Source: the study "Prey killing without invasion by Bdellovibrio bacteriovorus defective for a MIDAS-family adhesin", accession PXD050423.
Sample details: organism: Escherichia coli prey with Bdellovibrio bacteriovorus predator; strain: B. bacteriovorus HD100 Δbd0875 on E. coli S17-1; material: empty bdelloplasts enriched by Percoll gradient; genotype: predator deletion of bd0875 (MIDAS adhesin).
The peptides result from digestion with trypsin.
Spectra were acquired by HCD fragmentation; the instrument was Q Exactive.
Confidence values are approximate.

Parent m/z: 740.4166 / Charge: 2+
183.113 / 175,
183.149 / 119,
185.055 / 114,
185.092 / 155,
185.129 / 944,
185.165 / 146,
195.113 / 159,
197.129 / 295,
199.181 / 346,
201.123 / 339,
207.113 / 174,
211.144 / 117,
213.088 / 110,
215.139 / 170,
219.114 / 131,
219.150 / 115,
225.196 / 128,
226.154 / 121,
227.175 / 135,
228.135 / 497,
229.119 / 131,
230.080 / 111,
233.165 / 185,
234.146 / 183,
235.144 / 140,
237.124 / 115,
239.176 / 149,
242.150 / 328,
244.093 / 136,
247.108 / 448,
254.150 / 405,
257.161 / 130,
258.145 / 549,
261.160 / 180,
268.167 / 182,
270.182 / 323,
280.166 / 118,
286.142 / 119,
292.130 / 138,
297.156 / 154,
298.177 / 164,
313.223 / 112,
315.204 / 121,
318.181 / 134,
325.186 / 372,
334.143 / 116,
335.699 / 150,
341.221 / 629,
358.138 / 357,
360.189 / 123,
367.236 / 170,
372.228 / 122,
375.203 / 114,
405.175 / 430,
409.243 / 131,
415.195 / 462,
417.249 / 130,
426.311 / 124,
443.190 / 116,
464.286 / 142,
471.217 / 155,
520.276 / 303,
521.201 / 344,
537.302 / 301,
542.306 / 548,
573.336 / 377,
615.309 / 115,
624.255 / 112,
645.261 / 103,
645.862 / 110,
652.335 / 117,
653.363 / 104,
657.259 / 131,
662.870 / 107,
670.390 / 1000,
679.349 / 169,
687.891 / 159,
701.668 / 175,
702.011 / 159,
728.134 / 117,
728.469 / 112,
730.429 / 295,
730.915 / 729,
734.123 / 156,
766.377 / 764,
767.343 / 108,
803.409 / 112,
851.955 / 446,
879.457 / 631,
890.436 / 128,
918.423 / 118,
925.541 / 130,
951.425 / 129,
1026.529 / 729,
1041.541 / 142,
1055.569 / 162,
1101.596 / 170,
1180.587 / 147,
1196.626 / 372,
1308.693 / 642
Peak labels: 409.243 [y3], 537.302 [y4], 652.335 [y5], 766.377 [y6], 879.457 [y7], 1026.529 [y8], 1196.626 [y10], 185.129 [b2], 341.221 [b4], 520.276 [y4-NH3], 313.223 [a4], 270.182 [internal-LVG], 318.181 [internal-GIF], 358.138 [internal-NDQ], 375.203 [internal-FLN], 417.249 [internal-VGIF], 521.201 [internal-NDQY]
Possible peptides:
1. ALVGIFLNDQYVK [0.99]
Backbone bonds with an ion: 9 of 12
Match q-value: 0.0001
Order not shown by the fragments: A1-L2, Y11-K13